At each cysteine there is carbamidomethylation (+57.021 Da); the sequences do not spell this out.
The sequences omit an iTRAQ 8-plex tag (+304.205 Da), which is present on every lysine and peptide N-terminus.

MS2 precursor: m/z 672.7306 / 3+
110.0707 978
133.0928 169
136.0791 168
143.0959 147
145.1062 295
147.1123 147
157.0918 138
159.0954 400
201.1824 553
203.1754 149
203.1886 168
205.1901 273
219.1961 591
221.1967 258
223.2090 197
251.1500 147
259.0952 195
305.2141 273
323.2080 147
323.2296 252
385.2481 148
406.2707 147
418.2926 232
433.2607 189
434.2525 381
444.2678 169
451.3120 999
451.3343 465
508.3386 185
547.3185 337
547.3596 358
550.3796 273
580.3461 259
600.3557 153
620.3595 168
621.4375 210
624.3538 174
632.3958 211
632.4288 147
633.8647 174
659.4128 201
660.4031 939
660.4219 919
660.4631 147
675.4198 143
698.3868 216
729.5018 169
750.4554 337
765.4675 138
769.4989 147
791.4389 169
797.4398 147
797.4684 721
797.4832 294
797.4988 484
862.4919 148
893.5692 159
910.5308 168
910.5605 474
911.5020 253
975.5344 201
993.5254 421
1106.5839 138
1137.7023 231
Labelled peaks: {"451.3120": "y1 +K", "550.3796": "y2 +V", "750.4554": "y4 +EA", "993.5254": "y6 +NE", "434.2525": "b1 +E", "660.4219": "b3 +LL", "797.4832": "b4 +H", "910.5605": "b5 +L", "1137.7023": "b7 +LN", "633.8647": "b8(2+) +E", "698.3868": "b9(2+) +E", "862.4919": "y5-17", "975.5344": "y6-18", "632.4288": "a3", "110.0707": "imm. H"}
ID: ELLHLLNEEAVK
Match confidence: near certain, 99%
Mods: only the fixed ones
Chemical formula: C77[13C]14H154N22[15N]2O26
Intensity explained: 34%
Backbone bonds with an ion: 10 of 11
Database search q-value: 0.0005
Protein: Alpha-2-macroglobulin (A2M, A0ABI7YCN6)
Location: 1155-1166
Taxon: Felis catus
Measured neutral mass: 2015.170 Da
Order not shown by the fragments: none

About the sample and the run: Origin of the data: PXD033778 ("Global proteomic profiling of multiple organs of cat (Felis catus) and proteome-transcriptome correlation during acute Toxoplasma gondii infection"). This sample is of Felis catus origin. Sample conditions: time: 7 days post-infection. The proteins underwent trypsin digestion. Acquisition instrument: TripleTOF 5600.